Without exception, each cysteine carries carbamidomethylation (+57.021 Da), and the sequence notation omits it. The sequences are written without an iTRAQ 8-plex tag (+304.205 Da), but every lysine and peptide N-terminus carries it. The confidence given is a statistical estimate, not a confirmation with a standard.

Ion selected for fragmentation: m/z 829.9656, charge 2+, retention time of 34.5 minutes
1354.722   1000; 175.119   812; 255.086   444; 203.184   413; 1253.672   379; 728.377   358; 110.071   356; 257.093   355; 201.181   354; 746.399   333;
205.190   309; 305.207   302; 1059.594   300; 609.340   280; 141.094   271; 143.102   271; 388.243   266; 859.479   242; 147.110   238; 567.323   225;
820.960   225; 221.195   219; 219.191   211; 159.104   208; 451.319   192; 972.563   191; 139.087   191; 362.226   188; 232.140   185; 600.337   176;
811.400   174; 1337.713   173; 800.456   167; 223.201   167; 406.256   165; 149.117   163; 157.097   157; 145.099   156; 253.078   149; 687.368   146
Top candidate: TGHSLLHTLYGR [99%]
Error: -2.4 ppm | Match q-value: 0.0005 | Stretches of unproven order: G2-H3, T8-Y10
Fragment annotation:
* 175.119 = y1
* 1253.672 = y11
* 728.377 = y6-H2O
* 110.071 = H immonium
* 746.399 = y6
* 1059.594 = y9
* 609.340 = y5
* 859.479 = y7
* 567.323 = b8-H2O++
* 820.960 = precursor-H2O++
* 972.563 = y8
* 232.140 = y2
* 600.337 = b3
* 800.456 = b5
* 406.256 = b1
* 687.368 = b4

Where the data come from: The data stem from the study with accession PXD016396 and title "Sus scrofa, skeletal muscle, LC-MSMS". Sampled organism(s): Sus scrofa domesticus. Conditions of this sample: run type: fraction series; strain: Duroc x Landrace x Large White crossbred; material: longissimus dorsi skeletal muscle; multiplexed diets: control (1.31% lysine), lysine deficiency (0.83% lysine), lysine rescue, pooled reference; fraction: 14. Cleavage enzyme: trypsin. Fragmentation: HCD; instrument: Orbitrap Fusion.